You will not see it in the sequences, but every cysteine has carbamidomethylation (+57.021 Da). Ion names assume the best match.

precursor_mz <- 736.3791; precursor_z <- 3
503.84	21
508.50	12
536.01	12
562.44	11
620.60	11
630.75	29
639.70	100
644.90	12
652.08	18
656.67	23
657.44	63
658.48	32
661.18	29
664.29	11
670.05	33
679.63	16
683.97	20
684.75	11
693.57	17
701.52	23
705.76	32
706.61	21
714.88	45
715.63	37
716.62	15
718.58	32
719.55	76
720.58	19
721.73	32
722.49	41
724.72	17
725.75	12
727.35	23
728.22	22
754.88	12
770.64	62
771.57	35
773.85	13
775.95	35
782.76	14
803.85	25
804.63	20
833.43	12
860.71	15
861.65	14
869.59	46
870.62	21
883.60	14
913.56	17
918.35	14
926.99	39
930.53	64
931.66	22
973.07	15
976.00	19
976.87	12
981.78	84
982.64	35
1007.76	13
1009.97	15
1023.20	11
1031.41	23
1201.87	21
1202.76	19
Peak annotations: 639.70 -> y12(2+); 657.44 -> y6; 658.48 -> y6 isotope; 670.05 -> b13(2+); 719.55 -> b14(2+); 770.64 -> y7; 771.57 -> y7 isotope; 775.95 -> b15(2+); 803.85 -> y15(2+); 869.59 -> y8; 870.62 -> y8 isotope; 913.56 -> b9-NH3; 930.53 -> b9; 931.66 -> b9 isotope; 976.00 -> y18(2+); 981.78 -> b19(2+); 1031.41 -> b20(2+)
Candidate: (+43.01)-GGVVMDGRDIGTHVLPNAEVK
Estimated confidence: more likely than not
Neutral mass: 2206.115 Da

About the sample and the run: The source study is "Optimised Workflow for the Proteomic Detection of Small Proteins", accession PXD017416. Origin (species): Bacillus subtilis subsp. subtilis str. 168. Digested with trypsin. How were the ions fragmented? By CID. Fragments were measured at unit resolution, so match them within 0.5 m/z.